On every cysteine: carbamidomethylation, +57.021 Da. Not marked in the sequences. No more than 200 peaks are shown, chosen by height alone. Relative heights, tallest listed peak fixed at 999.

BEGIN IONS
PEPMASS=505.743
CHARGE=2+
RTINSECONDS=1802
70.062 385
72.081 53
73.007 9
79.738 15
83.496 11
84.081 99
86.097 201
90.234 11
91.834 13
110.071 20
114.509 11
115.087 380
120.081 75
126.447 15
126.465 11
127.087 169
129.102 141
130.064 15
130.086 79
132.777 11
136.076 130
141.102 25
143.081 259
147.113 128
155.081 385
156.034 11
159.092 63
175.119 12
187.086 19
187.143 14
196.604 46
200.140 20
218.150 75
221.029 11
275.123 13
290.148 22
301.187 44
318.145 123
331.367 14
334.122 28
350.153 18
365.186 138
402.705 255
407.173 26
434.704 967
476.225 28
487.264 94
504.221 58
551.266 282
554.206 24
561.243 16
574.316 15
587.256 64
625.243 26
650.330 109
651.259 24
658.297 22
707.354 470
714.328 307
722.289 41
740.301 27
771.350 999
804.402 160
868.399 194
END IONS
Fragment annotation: 147.113: y1, 218.150: y2, 365.186: y3, 551.266: y4, 714.328: y5, 771.350: y6, 868.399: y7, 434.704: y7++, 143.081: b2, 129.102: y1-H2O, 130.086: y1-NH3, 200.140: y2-H2O, 301.187: y3-CH4SO, 487.264: y4-CH4SO, 650.330: y5-CH4SO, 707.354: y6-CH4SO, 804.402: y7-CH4SO, 402.705: y7-CH4SO++, 115.087: a2, 127.087: int. PG-CO, 155.081: int. PG, 318.145: int. PGY, 334.122: int. WM[+15.9949], 350.153: int. YW, 407.173: int. GYW, 504.221: int. PGYW, 554.206: int. GYWM[+15.9949], 651.259: int. PGYWM[+15.9949], 84.081: Imm-K-NH3, 136.076: Imm-Y, 159.092: Imm-W
Possible identities:
#1 AAPGYWM[+15.9949]AK: almost certain, 99%
Modified residues: oxidation on M7 | Molecular formula: C47H67N11O12S | Monoisotopic mass: 1009.4691 Da | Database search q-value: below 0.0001 | From protein: Alpha-1,4 glucan phosphorylase (SMACR_09126, A0A8S8ZGG3) | Organism: Sordaria macrospora | Order not shown by the fragments: none

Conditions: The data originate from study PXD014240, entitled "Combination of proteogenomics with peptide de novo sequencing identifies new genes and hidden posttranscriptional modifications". Sample from Sordaria macrospora. Sample conditions: strain: R19027 (wild type); genotype: wild type; genome: PRJNA391581; material: mycelium; time: 7 days; medium: BMM liquid medium; method: trypsin digestion, pH 8. Digestion was done with trypsin.